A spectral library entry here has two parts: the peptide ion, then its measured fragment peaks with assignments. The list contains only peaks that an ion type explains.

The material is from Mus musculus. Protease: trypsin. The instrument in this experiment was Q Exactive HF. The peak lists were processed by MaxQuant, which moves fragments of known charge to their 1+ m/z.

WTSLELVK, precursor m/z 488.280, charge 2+
(147.113, 36.9%) y1
(159.092, 100.0%) W immonium
(173.128, 18.1%) internal SL-CO
(201.123, 17.5%) internal SL
(243.133, 8.3%) internal LE
(246.181, 22.4%) y2
(260.139, 9.9%) a2
(330.166, 15.1%) internal SLE
(356.217, 4.7%) internal LEL
(359.265, 16.8%) y3
(443.250, 15.4%) internal SLEL
(601.392, 12.1%) y5
(688.424, 61.7%) y6
(789.473, 67.5%) y7
Certainty: confident, 99%